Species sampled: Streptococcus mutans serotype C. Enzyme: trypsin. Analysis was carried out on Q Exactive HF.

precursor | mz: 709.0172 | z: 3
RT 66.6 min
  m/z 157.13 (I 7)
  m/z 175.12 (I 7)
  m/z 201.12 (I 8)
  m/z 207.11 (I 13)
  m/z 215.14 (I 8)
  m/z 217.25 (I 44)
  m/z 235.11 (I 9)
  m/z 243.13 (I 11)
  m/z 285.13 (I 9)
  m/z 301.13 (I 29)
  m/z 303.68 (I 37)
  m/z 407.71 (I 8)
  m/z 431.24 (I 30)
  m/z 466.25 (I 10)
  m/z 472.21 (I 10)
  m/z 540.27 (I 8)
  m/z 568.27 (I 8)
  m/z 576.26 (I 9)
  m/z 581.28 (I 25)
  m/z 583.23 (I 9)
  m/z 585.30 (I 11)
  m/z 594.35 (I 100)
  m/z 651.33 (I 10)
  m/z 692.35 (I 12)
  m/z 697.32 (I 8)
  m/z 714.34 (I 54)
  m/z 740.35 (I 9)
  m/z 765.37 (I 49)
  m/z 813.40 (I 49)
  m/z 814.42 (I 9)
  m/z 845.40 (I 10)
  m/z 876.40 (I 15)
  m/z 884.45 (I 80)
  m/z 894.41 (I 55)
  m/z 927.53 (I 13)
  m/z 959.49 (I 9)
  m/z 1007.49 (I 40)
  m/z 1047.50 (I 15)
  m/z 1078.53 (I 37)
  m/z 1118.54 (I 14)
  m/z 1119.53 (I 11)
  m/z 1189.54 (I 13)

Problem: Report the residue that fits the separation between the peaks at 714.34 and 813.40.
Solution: The gap comes to 99.06. The residue that fits is valine (V), residue mass 99.07.

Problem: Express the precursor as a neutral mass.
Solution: 2124.030 Da. Working: subtract the proton mass 1.00728 from the m/z, then multiply by 3.

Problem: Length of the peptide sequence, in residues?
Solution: Peptide length = 18 residues.

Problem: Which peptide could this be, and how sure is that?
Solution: KDNNIEVAYALENGYHFK (99%)

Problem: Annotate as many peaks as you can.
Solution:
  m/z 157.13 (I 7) [?]
  m/z 175.12 (I 7) [?]
  m/z 201.12 (I 8) [?]
  m/z 207.11 (I 13) [int. AY-CO]
  m/z 215.14 (I 8) [int. IE-CO]
  m/z 217.25 (I 44) [?]
  m/z 235.11 (I 9) [int. AY]
  m/z 243.13 (I 11) [int. IE]
  m/z 285.13 (I 9) [int. HF]
  m/z 301.13 (I 29) [int. YH]
  m/z 303.68 (I 37) [?]
  m/z 407.71 (I 8) [?]
  m/z 431.24 (I 30) [y3]
  m/z 466.25 (I 10) [?]
  m/z 472.21 (I 10) [b4]
  m/z 540.27 (I 8) [?]
  m/z 568.27 (I 8) [b5-NH3]
  m/z 576.26 (I 9) [?]
  m/z 581.28 (I 25) [?]
  m/z 583.23 (I 9) [?]
  m/z 585.30 (I 11) [b5]
  m/z 594.35 (I 100) [?]
  m/z 651.33 (I 10) [y5]
  m/z 692.35 (I 12) [?]
  m/z 697.32 (I 8) [b6-NH3]
  m/z 714.34 (I 54) [b6]
  m/z 740.35 (I 9) [?]
  m/z 765.37 (I 49) [y6]
  m/z 813.40 (I 49) [b7]
  m/z 814.42 (I 9) [?]
  m/z 845.40 (I 10) [?]
  m/z 876.40 (I 15) [y7-H2O]
  m/z 884.45 (I 80) [b8]
  m/z 894.41 (I 55) [y7]
  m/z 927.53 (I 13) [?]
  m/z 959.49 (I 9) [?]
  m/z 1007.49 (I 40) [y8]
  m/z 1047.50 (I 15) [b9]
  m/z 1078.53 (I 37) [y9]
  m/z 1118.54 (I 14) [b10]
  m/z 1119.53 (I 11) [?]
  m/z 1189.54 (I 13) [?]

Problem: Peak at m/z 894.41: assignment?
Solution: That peak, m/z 894.41, is y7: the last 7 residues (ENGYHFK), charge 1+.

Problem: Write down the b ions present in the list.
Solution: b4, b5, b6, b7, b8, b9 and b10.

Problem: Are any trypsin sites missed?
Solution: The peptide has 1, after K1.

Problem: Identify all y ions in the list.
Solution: y3, y5, y6, y7, y8 and y9.